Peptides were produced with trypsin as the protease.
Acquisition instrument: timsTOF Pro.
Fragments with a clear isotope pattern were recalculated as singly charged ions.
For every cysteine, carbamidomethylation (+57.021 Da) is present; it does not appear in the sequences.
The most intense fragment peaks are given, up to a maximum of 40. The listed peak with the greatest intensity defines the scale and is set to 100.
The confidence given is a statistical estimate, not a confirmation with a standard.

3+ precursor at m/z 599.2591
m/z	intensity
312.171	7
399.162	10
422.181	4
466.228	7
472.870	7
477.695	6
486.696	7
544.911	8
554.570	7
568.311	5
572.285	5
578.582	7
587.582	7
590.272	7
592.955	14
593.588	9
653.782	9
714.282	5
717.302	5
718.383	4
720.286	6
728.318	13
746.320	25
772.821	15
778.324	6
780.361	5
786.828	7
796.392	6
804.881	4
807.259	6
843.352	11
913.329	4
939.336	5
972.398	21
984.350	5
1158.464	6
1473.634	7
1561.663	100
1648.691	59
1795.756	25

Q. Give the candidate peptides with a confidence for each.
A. FSAGQFWEDCQQHR (99%)

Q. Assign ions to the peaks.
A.
- y6^2, 422.181
- y7-H2O^2, 477.695
- y7^2, 486.696
- prec-NH3^3, 593.588
- y10^2, 717.302
- y5, 728.318
- y12-NH3^2, 772.821
- y6, 843.352
- y7, 972.398
- y8, 1158.464
- y12, 1561.663
- y13, 1648.691
- prec, 1795.756